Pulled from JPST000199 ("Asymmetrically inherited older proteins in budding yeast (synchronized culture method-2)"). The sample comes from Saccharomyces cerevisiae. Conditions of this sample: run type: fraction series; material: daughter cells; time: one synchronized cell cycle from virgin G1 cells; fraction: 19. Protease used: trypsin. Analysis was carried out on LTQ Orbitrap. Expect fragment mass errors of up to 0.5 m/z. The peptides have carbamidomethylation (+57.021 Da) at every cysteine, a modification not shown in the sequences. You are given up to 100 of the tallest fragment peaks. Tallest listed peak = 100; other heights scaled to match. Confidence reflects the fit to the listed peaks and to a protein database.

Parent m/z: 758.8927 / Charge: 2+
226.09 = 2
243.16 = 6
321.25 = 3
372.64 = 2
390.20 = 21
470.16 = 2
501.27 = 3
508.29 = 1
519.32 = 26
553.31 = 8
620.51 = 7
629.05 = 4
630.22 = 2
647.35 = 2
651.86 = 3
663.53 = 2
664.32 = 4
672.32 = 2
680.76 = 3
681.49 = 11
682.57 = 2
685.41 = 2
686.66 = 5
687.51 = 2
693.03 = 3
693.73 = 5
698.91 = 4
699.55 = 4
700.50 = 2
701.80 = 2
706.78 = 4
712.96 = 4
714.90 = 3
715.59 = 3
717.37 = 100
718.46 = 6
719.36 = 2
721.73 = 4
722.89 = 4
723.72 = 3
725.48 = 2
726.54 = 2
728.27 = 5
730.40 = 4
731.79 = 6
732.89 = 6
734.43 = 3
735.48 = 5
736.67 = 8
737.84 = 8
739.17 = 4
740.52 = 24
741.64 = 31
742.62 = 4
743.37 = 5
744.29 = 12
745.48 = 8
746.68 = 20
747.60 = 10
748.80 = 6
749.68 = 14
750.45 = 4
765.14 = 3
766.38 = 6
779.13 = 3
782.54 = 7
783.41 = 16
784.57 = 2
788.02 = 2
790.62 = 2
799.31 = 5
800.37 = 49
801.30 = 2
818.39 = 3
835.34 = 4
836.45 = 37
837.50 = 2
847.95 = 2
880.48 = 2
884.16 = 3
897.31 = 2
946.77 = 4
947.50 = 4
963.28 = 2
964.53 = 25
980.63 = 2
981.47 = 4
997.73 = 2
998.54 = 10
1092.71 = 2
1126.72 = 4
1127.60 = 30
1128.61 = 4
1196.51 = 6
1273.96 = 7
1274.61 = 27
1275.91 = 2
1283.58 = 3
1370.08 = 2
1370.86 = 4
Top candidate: NQFYQLPTPTSSK[Label:13C(6)] (confidence 99%)
PTMs: a heavy SILAC label on K13
Chemical formula: C62[13C]6H103N17O22
Calculated mass: 1515.7665 Da
Explained intensity: 27%
Bond coverage: 4 of 12
Protein match: Pheromone alpha factor receptor (STE2, D6VTK4)
Position in protein: 375-387
Identified fragments:
ion	m/z
b2-NH3	226.09
b2	243.16
b3	390.20
b4	553.31
b5-NH3	664.32
b5	681.49
b5 M+1	682.57
parent-H2O++	749.68
a6	766.38
y8-H2O	818.39
y8	836.45
y8 M+1	837.50
y9-NH3	947.50
y9	964.53
y10	1127.60
y10 M+1	1128.61
y11	1274.61